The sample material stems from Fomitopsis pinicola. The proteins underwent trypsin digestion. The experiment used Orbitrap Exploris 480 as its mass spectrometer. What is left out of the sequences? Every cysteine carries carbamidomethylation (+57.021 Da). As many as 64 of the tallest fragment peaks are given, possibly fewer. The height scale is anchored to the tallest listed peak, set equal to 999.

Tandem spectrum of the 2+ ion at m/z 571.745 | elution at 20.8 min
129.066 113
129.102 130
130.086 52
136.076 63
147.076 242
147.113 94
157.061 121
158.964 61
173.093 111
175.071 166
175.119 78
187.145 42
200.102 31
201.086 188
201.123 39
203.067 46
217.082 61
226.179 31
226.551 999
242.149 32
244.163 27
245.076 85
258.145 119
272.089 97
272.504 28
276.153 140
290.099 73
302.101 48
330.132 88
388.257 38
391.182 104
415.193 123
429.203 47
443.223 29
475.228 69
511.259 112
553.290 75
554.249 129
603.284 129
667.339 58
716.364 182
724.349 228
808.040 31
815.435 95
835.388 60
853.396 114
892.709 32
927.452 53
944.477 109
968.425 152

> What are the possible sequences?
SSDEGLYDEK - confident

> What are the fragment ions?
[(129.102, "y1-H2O"), (130.086, "y1-NH3"), (136.076, "Imm-Y"), (147.076, "a2"), (147.113, "y1"), (157.061, "b2-H2O"), (175.071, "b2"), (258.145, "y2-H2O"), (272.089, "b3-H2O"), (276.153, "y2"), (290.099, "b3"), (302.101, "int(DEG)"), (391.182, "y3"), (554.249, "y4"), (667.339, "y5"), (724.349, "y6"), (835.388, "y7-H2O"), (853.396, "y7"), (968.425, "y8")]

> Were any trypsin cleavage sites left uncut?
Zero.

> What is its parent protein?
Argininosuccinate synthase (DAEQUDRAFT_764372, A0A165RIP2, Daedalea quercina), residues 366 to 375; number of other genes with the same peptide: 1.

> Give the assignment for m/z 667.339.
m/z 667.339 = y5; the last 5 residues (LYDEK), charge 1+.

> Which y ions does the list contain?
y1, y2, y3, y4, y5, y6, y7 and y8.